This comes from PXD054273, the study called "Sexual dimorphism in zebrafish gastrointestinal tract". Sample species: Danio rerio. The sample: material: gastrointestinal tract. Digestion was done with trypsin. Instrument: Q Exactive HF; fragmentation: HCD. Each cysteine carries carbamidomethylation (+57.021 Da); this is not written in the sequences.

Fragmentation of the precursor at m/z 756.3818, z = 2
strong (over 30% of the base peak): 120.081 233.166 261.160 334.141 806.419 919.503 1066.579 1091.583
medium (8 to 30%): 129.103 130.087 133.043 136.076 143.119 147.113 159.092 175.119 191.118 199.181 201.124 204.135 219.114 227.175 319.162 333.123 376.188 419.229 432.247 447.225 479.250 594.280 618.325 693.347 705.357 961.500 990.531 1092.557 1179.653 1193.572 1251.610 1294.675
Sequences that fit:
- FICTALTSWLDGK (99%)
Monoisotopic mass: 1510.7490 Da
Precursor mass error: +0.0 ppm
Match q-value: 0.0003
From protein: Peptidyl-prolyl cis-trans isomerase (ppiaa, A0A8M1PHT1)
Residues: 113-125
Observed mass: 1510.749 Da
Cleavage: one end was not made by the enzyme
Order taken from the database: F1-I2
Peak identities: y1 = 147.113 | y2 = 204.135 | y3 = 319.162 | y4 = 432.247 | y5 = 618.325 | y6 = 705.357 | y7 = 806.419 | y8 = 919.503 | y9 = 990.531 | y10 = 1091.583 | y11 = 1251.610 | b2 = 261.160 | y1-H2O = 129.103 | y1-NH3 = 130.087 | a2 = 233.166 | internal CTA = 333.123 | F immonium = 120.081 | C(cam) immonium = 133.043 | W immonium = 159.092